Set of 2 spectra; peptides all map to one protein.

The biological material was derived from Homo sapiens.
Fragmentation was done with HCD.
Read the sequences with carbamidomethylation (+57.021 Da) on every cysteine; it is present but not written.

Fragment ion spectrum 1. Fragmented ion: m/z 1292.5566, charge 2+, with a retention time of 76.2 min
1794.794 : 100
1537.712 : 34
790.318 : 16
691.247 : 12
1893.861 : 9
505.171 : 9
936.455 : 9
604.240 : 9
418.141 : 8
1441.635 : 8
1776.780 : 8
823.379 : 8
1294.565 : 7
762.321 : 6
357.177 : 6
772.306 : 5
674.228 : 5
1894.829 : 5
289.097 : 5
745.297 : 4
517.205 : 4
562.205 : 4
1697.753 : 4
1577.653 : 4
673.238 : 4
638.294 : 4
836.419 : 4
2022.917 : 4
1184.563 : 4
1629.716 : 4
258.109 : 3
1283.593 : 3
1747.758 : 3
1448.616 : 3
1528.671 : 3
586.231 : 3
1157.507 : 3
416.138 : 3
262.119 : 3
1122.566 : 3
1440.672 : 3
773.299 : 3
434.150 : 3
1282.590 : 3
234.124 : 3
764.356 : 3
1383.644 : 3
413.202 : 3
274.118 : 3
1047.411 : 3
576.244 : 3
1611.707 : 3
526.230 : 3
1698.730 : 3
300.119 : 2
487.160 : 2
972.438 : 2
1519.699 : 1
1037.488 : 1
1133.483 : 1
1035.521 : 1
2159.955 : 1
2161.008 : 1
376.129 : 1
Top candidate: WSCQEVPCPGTCSVLGGAHFSTF
Probability: 99%
Not ruled out: -
What each peak is: [(1794.79, "y17"), (1537.71, "y15"), (790.32, "b6"), (691.25, "b5"), (1893.86, "y18"), (505.17, "internal SCQE"), (936.46, "y9"), (418.14, "internal CQE"), (1776.78, "y17-H2O"), (823.38, "y8"), (762.32, "a6"), (357.18, "internal QEV"), (772.31, "b6-H2O"), (674.23, "b5-NH3"), (289.10, "internal CQ"), (517.21, "internal CQEV"), (562.21, "b4"), (1697.75, "y16"), (673.24, "b5-H2O"), (638.29, "y5"), (2022.92, "y19"), (258.11, "internal QE"), (1283.59, "y12 iso1"), (416.14, "b3-H2O"), (1122.57, "y11"), (1440.67, "y14"), (773.30, "b6-NH3"), (434.15, "b3"), (1282.59, "y12"), (1383.64, "y13"), (274.12, "b2"), (1047.41, "b8"), (1519.70, "y15-H2O"), (1035.52, "y10"), (376.13, "internal SCQ")]

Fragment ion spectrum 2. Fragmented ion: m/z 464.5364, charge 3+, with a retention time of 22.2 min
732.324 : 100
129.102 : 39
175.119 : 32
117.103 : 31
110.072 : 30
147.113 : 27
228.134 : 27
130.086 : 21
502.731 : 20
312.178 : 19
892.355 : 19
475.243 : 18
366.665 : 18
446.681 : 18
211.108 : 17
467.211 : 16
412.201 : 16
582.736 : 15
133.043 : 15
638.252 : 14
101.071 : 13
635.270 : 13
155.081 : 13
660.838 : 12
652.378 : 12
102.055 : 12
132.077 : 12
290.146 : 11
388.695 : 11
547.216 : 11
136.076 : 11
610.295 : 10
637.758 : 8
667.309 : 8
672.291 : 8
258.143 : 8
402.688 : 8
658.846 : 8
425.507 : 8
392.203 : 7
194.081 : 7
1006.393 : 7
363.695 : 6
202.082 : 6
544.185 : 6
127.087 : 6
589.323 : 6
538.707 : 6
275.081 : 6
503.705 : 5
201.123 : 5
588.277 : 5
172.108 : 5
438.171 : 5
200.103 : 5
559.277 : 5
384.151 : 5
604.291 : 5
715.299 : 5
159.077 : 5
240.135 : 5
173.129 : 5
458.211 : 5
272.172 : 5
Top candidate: VQASNCPCYHR
Probability: 99%
Not ruled out: -
What each peak is: [(732.32, "y5"), (175.12, "y1"), (110.07, "imm(H)"), (228.13, "b2"), (312.18, "y2"), (892.36, "y6"), (475.24, "y3"), (366.67, "y5^2"), (446.68, "y6^2"), (211.11, "b2-NH3"), (582.74, "y9^2"), (133.04, "imm(C(cam))"), (638.25, "y10-NH3^2"), (101.07, "imm(Q)"), (635.27, "y4"), (547.22, "y8^2"), (136.08, "imm(Y)"), (637.76, "y10-H2O^2"), (1006.39, "y7"), (202.08, "internal SN"), (538.71, "y8-NH3^2"), (275.08, "internal NC"), (503.71, "y7^2"), (172.11, "internal QA-CO"), (438.17, "y6-NH3^2"), (200.10, "internal QA"), (715.30, "y5-NH3"), (159.08, "internal AS"), (458.21, "y3-NH3")]

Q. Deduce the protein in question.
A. Mucin-5AC (MUC5AC, P98088).